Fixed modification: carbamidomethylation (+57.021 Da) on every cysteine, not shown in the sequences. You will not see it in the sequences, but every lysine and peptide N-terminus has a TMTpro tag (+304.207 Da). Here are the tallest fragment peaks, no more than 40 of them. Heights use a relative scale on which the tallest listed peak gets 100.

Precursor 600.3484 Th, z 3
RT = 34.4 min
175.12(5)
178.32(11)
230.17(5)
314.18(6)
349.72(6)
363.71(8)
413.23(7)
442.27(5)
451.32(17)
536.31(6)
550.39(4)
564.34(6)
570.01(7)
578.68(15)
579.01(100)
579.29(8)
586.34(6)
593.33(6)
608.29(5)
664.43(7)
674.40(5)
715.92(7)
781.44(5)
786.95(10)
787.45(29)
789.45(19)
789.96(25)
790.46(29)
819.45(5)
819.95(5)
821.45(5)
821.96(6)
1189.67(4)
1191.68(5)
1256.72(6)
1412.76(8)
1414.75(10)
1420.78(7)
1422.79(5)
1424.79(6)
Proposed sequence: M[Oxidation]RPTTVENVK - 90%
PTMs: oxidation on M1
Formula: C65[13C]14H137N17[15N]4O23S
Monoisotopic mass: 1798.0268 Da
Cleavages seen: 5 of 9
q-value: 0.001
Protein: Bifunctional 3'-5' exonuclease/ATP-dependent helicase WRN (WRN, Q14191)
Residues: 1190-1199
Species: Homo sapiens
Neutral mass: 1798.023 Da
Stretches of unproven order: P3-E7
Interpreted peaks:
| m/z | ion |
|---|---|
| 579.01 | precursor-CH4SO+++ |
| 451.32 | y1+ |
| 664.43 | y3+ |
| 1191.68 | y8+ |
| 674.40 | y9++ |
| 550.39 | y2+ |

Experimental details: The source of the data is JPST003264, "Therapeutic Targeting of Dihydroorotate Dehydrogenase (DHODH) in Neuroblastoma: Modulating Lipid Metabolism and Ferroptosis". Organism: Homo sapiens. The protein sample was treated with trypsin for digestion. Instrument: Orbitrap Fusion Lumos (fragmentation by HCD).